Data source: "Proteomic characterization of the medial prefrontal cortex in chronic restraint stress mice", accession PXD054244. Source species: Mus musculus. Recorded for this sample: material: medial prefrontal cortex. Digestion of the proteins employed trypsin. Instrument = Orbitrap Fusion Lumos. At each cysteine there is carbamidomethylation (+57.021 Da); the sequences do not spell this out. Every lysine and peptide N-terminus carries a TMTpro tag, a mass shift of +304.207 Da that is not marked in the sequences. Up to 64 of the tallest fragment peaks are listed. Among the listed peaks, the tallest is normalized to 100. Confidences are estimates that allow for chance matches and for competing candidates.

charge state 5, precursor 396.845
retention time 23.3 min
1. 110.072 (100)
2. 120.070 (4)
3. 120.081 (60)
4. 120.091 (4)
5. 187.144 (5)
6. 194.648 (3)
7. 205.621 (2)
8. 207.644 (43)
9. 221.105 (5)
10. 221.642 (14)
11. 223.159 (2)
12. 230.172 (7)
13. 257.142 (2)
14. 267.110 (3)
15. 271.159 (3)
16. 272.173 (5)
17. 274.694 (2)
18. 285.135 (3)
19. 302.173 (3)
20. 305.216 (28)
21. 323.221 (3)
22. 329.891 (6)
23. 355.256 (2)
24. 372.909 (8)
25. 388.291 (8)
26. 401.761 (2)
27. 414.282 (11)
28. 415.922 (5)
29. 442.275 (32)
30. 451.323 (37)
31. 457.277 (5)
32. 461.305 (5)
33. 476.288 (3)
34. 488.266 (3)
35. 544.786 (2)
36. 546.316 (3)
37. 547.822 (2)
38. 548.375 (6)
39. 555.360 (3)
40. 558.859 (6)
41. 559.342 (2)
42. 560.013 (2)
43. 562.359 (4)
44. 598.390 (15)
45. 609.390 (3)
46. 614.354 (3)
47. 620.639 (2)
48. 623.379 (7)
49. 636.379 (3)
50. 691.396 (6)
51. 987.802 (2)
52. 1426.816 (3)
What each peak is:
110.07 imm(H)
120.08 imm(F)
451.32 y1
442.28 b1
305.22 cleaved tag
598.39 y2
221.64 b1^2
414.28 a1
372.91 b4^3
623.38 b5^2
329.89 b3^3
691.40 internal-KEE
558.86 b4^2
415.92 b5^3
562.36 internal-KE
488.27 y5-H2O^2
267.11 internal-EH
555.36 b2
285.14 internal-HF
257.14 internal-HF-CO
Likeliest peptide: HLKEEHFK (99%)
Modifications: only the fixed ones
Calculated mass: 1979.1774 Da
Backbone bonds with an ion: 7 of 7
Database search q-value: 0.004
Neutral mass: 1979.189 Da
Stretches of unproven order: none